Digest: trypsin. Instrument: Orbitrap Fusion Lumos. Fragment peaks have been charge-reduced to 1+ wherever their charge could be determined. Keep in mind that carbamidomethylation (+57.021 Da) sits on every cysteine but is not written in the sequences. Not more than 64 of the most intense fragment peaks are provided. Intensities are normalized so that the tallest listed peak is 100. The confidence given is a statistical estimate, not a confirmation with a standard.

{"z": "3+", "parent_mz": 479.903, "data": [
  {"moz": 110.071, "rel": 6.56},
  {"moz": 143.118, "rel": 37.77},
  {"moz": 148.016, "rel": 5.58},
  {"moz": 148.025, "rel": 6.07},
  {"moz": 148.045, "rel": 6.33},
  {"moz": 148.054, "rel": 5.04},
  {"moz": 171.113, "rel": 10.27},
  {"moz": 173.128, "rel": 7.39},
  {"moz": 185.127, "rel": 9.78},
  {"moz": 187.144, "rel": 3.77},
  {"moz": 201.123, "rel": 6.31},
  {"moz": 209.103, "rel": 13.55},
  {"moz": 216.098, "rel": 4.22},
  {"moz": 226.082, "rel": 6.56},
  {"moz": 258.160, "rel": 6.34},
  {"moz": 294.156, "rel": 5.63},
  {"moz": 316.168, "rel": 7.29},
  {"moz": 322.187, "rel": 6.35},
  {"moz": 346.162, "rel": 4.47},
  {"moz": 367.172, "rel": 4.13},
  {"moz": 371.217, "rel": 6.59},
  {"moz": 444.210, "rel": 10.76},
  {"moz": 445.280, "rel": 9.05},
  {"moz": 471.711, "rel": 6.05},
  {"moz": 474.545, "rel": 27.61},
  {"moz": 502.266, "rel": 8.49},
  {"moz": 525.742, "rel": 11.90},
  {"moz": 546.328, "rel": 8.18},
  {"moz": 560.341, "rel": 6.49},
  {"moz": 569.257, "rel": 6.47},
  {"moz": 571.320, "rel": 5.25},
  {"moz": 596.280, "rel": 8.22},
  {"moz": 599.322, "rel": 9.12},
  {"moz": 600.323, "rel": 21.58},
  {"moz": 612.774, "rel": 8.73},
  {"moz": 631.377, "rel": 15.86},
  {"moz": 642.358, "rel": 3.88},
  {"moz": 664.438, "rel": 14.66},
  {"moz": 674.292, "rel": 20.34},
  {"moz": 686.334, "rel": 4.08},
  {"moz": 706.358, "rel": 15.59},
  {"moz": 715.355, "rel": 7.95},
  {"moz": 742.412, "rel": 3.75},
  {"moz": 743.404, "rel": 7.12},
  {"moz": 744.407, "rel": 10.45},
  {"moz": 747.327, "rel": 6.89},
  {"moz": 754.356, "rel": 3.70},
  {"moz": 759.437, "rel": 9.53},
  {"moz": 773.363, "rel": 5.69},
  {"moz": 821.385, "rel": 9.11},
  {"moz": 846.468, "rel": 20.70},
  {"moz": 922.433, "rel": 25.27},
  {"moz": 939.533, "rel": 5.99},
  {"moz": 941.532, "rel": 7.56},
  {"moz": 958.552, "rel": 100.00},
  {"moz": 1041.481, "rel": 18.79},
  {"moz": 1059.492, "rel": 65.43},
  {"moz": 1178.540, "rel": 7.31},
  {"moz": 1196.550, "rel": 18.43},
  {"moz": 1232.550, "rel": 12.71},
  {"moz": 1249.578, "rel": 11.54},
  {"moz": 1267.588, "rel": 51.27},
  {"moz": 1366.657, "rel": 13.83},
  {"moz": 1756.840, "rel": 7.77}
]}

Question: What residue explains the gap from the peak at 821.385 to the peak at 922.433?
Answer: The step is 101.048; threonine (T) has residue mass 101.048 and matches it.

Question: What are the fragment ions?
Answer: 185.127 y1 +R[Label:13C(6)15N(4)], 445.280 y3 +FI, 546.328 y4 +T, 706.358 y5 +C, 821.385 y6 +D, 922.433 y7 +T, 1059.492 y8 +H, 1196.550 y9 +H, 1267.588 y10 +A, 1366.657 y11 +V, 171.113 b2 +AV, 1041.481 y8-H2O, 1178.540 y9-H2O, 1249.578 y10-H2O, 143.118 a2, 346.162 AHH internal, 110.071 immonium H

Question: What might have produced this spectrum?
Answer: {"AVAHHTDCTFIR[Label:13C(6)15N(4)]": "99%"}

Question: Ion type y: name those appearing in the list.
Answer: y1, y3, y4, y5, y6, y7, y8, y9, y10 and y11.

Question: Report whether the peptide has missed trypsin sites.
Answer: The peptide contains none.